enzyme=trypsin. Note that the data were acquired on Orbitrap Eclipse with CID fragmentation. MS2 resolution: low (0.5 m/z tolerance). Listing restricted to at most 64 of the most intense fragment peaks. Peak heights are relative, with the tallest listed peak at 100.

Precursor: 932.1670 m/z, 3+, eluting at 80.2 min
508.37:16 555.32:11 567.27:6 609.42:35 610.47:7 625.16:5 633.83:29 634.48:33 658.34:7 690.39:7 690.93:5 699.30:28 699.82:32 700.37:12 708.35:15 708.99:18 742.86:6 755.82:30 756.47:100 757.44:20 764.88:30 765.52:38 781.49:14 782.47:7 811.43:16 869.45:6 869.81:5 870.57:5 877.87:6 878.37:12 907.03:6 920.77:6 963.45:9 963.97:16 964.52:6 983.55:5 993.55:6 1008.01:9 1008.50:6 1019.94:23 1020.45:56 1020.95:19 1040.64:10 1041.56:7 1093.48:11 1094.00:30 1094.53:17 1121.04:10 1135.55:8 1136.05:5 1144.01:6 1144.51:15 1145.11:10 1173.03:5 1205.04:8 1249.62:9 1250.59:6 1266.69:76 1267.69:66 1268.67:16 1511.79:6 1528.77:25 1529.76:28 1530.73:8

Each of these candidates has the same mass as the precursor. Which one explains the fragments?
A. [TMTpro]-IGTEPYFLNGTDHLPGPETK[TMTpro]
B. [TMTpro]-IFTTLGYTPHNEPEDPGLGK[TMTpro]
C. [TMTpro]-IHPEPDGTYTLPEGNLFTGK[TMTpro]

C fits best. Matched b and y ions per candidate: 2 for A, 4 for B and 24 for C.

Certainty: very strong, 99%
Peak labels:
508.37,y2+
555.32,b2+
609.42,y3+
610.47,y3+ iso1
633.83,y9++
690.39,y10++
699.30,b10-H2O++
708.35,b10++
755.82,b11-H2O++
756.47,y4+
757.44,y4+ iso1
764.88,b11++
781.49,b4+
782.47,b4+ iso1
877.87,b13++
963.97,b15++
983.55,y6+
993.55,b6+
1008.01,y16++
1020.45,b16++
1040.64,y7+
1041.56,y7+ iso1
1094.00,b17++
1121.04,y18++
1135.55,b18-NH3++ or b18-H2O++
1144.51,b18++
1249.62,y9-NH3+
1250.59,y9-NH3+ iso1
1266.69,y9+
1267.69,y9+ iso1
1528.77,b11+
1529.76,b11+ iso1